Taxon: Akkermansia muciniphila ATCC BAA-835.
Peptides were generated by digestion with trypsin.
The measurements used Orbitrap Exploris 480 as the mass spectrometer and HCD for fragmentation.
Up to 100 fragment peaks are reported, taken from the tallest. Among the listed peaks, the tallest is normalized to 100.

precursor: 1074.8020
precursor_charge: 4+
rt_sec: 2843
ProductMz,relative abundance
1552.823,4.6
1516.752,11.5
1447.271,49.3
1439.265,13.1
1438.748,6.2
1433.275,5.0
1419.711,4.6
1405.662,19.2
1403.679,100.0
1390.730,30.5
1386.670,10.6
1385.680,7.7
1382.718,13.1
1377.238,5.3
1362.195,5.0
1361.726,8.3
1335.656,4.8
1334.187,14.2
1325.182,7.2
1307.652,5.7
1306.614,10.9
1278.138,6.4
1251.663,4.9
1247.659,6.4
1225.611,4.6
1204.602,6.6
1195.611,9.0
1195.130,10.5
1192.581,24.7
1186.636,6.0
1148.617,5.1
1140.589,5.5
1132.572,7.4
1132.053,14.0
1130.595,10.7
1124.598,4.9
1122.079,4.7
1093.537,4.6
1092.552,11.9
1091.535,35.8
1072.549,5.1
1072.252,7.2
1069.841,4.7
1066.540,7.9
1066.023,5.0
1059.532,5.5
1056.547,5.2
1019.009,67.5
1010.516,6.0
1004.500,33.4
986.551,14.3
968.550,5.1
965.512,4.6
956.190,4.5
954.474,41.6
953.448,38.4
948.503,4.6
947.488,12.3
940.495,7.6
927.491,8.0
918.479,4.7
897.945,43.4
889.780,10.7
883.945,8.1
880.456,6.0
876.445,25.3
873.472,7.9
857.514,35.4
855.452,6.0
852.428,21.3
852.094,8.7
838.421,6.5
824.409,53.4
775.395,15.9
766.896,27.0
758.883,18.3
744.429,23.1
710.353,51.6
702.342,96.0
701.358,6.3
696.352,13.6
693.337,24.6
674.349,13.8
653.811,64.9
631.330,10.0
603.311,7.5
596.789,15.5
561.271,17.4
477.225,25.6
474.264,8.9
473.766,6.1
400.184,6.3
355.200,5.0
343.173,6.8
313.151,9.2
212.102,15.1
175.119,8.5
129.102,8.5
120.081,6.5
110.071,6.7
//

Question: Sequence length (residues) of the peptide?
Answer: Number of residues: 40.

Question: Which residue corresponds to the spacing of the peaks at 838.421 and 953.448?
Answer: The gap equals 115.027 and corresponds to aspartate (D), which has a residue mass of 115.027.

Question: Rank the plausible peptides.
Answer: RADLTGSHDPAANILDFIEPEKYLLLPNTSGATTAEEAVR
Confidence in the match: firm
Other possibilities: none in contention

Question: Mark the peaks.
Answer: y14 at 1403.679 | y14++ at 702.342 | b19++ at 1019.009 | b13++ at 653.811 | b16++ at 824.409 | b14++ at 710.353 | b26++ at 1447.271 | b17++ at 897.945 | b18++ at 954.474 | b9 at 953.448 | y11 at 1091.535 | y10 at 1004.500 | b25++ at 1390.730 | b15++ at 766.896 | b9++ at 477.225 | y8 at 876.445 | b12 at 1192.581 | y14-H2O++ at 693.337 | PEKYLL internal at 744.429 | b23+++ isotope at 852.428 | y15++ at 758.883 | b11++ at 561.271 | y7 at 775.395 | b12++ at 596.789 | PN internal at 212.102 | b24++ at 1334.187 | b21++ at 1132.053 | y6 at 674.349 | y26++ at 1439.265 | y25++ at 1382.718 | y9 at 947.488 | y15 at 1516.752 | b13 at 1306.614 | b24+++ at 889.780 | y21++ at 1130.595 | y14-NH3 at 1386.670 | y22++ at 1195.130 | PNT internal at 313.151 | y4 at 474.264 | b23+++ at 852.094 | y1 at 175.119 | b25+++ at 927.491 | y14-H2O at 1385.680 | y5 at 603.311 | y24++ at 1325.182 | b3 at 343.173 | imm. H at 110.071 | b8 at 838.421 | imm. F at 120.081 | b7 at 701.358 | PNTS internal at 400.184 | b26-NH3++ at 1438.748 | PEK internal at 355.200 | y23++ at 1251.663 | y21-NH3++ at 1122.079 | b14 at 1419.711 | b28++ at 1552.823

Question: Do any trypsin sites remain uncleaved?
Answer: No cut occurred after R1 and K22, so the count is 2.

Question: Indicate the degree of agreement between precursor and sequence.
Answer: Error in ppm: +1.8 (calculated m/z 1074.8000).

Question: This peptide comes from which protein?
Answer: Thiazole synthase (thiG, B2UQ18), residues 48 to 87.